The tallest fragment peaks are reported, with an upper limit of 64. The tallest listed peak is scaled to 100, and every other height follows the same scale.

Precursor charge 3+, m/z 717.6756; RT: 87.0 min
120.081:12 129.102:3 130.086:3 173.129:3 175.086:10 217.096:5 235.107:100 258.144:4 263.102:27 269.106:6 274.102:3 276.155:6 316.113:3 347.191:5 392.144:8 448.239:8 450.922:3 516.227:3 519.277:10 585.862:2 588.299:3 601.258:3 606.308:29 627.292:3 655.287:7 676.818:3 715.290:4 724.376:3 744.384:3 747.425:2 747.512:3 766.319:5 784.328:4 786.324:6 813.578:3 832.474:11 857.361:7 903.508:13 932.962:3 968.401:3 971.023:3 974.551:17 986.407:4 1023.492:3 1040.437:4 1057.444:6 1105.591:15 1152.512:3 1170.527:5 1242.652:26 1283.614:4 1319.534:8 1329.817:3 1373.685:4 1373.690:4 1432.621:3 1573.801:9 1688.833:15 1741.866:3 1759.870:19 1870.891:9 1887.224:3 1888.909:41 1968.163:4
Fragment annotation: 276.155 is y2+, 347.191 is y3+, 448.239 is y4+, 519.277 is y5+, 606.308 is y6+, 832.474 is y8+, 903.508 is y9+, 974.551 is y10+, 1105.591 is y11+, 1242.652 is y12+, 1373.690 is y13+, 1573.801 is y15+, 1688.833 is y16+, 1759.870 is y17+, 1888.909 is y18+, 263.102 is b2+, 392.144 is b3+, 1319.534 is b12+, 1432.621 is b13+, 129.102 is y1-H2O+, 130.086 is y1-NH3+, 258.144 is y2-H2O+, 588.299 is y6-H2O+, 1741.866 is y17-H2O+, 1870.891 is y18-H2O+, 235.107 is a2+, 269.106 is internal-MH, 274.102 is internal-ADS, 316.113 is internal-EAD, 120.081 is imm. F
Top hit: DFEADSLMHMAALLSATAEK (confidence 99%)
Formula: C92H147N23O32S2; Precursor error: +1.2 ppm; Matched intensity: 76%; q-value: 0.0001; Taxon: Staphylococcus aureus; Precursor neutral mass: 2150.005 Da; Residues whose order the peaks leave open: D1-F2, S6-L7, E19-K20

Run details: The specimen is from Staphylococcus aureus. The study asks how host-mediated stress (acidic pH, neutrophils, murine abscesses) and antibiotic treatment promote antibiotic-tolerant persisters in Staphylococcus aureus. Proteomics of insoluble protein fractions was used to link protein aggregation with dormancy and regrowth. Insoluble protein fraction digested with trypsin by microwave-assisted digestion (60°C, 30 min), dried, dissolved in 0.1% formic acid; nanoAcquity UPLC coupled to Q Exactive, HCD fragmentation. Sample conditions: extract: insoluble protein fraction, trypsin digest. Peptides were generated by digestion with trypsin. Tandem mass spectra were obtained on Q Exactive.